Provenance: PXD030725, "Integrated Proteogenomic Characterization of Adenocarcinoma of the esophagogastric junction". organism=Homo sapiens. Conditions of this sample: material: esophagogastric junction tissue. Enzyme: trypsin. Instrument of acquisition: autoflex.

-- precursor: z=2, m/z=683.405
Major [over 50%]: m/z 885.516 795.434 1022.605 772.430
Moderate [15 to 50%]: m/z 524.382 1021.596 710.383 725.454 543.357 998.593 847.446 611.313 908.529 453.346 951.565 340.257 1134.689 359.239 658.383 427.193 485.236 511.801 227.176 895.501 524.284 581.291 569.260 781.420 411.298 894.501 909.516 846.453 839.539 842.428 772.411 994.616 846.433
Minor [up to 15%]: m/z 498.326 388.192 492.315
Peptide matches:
1. LIILASGGPQALVN (confidence 0.99)
Formula: C62H108N16O18; Monoisotopic mass: 1364.8028 Da; Intensity explained: 23%; Bonds covered: 7 of 13; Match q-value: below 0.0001; Protein match: Catenin beta-1 (CTNNB1, P35222); Protein positions: 313-326; Peptide ends: one end was not made by the enzyme
Interpreted peaks:
- y9, 842.428
- b2, 227.176
- b3, 340.257
- b4, 453.346
- b5, 524.382
- b8, 725.454
- b11, 1021.596
- b12, 1134.689
- int IILA, 411.298